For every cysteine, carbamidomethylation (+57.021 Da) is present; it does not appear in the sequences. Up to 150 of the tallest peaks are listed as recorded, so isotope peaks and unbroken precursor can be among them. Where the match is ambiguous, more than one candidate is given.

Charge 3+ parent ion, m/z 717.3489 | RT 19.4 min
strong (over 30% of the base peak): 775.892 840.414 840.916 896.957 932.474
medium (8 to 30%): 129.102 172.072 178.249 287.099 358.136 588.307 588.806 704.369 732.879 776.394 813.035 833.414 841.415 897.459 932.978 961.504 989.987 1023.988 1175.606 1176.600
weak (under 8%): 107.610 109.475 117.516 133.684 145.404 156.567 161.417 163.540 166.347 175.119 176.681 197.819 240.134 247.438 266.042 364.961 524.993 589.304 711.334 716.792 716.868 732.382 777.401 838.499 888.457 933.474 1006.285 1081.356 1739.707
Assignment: NGDAIESSTVSQKEGKETNR (prob. 99%)
Matched intensity: 68%
Backbone bonds with an ion: 11 of 19
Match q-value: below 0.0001
Observed mass: 2149.025 Da
Stretches of unproven order: N1-G2, S8-V10, S11-Q12, G15-N19
Matched peaks:
175.12: y1
704.37: y6
833.41: y7
961.50: y8
1176.60: y10
732.38: y13^2
775.89: y14^2
840.41: y15^2
896.96: y16^2
932.47: y17^2
989.99: y18^2
172.07: b2
287.10: b3
358.14: b4
732.88: y13^2 13C
776.39: y14^2 13C
840.92: y15^2 13C
841.42: y15^2 13C2
897.46: y16^2 13C
932.98: y17^2 13C
933.47: y17^2 13C2

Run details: Sample organism: Prevotella intermedia ATCC 25611 = DSM 20706. Digested with trypsin. The mass spectrometer was Orbitrap Fusion Lumos.